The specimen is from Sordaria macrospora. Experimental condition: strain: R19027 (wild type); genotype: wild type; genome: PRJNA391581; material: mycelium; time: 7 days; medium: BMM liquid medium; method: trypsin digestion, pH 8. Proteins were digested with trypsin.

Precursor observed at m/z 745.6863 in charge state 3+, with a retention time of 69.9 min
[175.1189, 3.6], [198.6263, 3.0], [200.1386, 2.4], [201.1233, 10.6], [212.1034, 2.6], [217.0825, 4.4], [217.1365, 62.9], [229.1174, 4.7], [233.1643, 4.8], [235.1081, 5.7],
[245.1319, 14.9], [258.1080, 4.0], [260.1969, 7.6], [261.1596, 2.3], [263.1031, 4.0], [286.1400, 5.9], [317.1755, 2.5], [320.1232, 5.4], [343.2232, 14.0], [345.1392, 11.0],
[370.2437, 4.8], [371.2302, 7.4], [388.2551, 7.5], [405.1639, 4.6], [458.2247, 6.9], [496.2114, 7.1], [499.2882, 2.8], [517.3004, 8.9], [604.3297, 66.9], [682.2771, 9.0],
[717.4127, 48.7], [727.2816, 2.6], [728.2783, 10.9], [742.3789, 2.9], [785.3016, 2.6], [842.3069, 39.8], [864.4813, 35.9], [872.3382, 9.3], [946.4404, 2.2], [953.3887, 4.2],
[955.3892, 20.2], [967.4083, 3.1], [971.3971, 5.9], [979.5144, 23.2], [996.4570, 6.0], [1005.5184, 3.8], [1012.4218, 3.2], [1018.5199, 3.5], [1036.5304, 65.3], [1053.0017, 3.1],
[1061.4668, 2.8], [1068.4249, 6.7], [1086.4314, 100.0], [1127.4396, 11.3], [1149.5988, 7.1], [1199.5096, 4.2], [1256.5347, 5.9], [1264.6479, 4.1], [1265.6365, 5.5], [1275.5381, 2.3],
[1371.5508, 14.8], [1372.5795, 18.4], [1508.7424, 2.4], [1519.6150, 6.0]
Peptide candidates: {"MLC[+57.0215]GEHGSVDIGDFLSEQIK": "confident"}
Mods: carbamidomethylation on C3
Molecular formula: C95H151N25O33S2
Calculated mass: 2234.0348 Da
Precursor mass error: +1.0 ppm
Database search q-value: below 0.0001
From protein: Uncharacterized protein (SMACR_05816, A0A8S8ZGC0)
Organism: Sordaria macrospora
Observed mass: 2234.037 Da
Residues whose order the peaks leave open: M1-L2, G4-H6, I19-K20
Fragment annotation: b_10 (1086.4314), y_5 (604.3297), y_9 (1036.5304), a_2 (217.1365), y_6 (717.4127), y_7 (864.4813), y_8 (979.5144), b_2 (245.1319), b_13 (1371.5508), int(SEQ) (345.1392), b_6 (728.2783), int(LS) (201.1233), b_8 (872.3382), y_4 (517.3004), y_2 (260.1969), y_3 (388.2551), y_3-NH3 (371.2302), y_10 (1149.5988), int(LSEQ) (458.2247), b_10-H2O (1068.4249), b_12 (1256.5347), int(DIG) (286.1400), b_9 (971.3971), int(DF-CO) (235.1081), int(GDF) (320.1232), int(FL-CO) (233.1643), y_3-H2O (370.2437), int(DI) (229.1174), b_3 (405.1639), int(SE) (217.0825), b_9-H2O (953.3887), b_11 (1199.5096), y_11 (1264.6479), int(EQ) (258.1080), int(DF) (263.1031), y_9-H2O (1018.5199), y_4-H2O (499.2882), b_7 (785.3016), int(FL) (261.1596)